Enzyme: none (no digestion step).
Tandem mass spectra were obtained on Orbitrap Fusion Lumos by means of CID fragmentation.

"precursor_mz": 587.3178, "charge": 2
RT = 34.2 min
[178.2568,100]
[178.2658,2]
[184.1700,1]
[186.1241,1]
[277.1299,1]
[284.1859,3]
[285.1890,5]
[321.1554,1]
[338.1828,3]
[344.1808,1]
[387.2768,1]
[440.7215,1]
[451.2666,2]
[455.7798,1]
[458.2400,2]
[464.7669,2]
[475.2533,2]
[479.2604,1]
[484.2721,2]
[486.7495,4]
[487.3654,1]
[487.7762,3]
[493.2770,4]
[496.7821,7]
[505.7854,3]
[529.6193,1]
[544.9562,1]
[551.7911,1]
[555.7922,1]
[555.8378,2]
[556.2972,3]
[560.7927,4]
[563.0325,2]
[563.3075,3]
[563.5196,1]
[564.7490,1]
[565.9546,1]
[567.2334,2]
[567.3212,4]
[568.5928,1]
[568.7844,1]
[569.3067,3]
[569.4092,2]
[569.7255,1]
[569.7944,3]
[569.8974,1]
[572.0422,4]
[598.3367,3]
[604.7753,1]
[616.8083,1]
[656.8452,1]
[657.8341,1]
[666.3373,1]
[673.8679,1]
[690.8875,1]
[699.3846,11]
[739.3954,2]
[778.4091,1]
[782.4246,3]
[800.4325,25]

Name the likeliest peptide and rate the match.
STGKTTFIRY
P(correct): 99%

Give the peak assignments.
y6 (800.4325), y5 (699.3846), b9 2+ (496.7821), y8 2+ (493.2770), y4 (598.3367), b9-H2O 2+ (487.7762), y6-H2O (782.4246), y2 (338.1828), y8-H2O 2+ (484.2721), y3 (451.2666), y7 2+ (464.7669), b5 (475.2533), y2-NH3 (321.1554)

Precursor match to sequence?
Error +1.8 ppm vs. calculated m/z 587.3168.

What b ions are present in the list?
b5 and b9.

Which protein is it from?
EH domain-containing protein 3 (EHD3, Q9NZN3), residues 68 to 77; it is shared, with other genes numbering 1.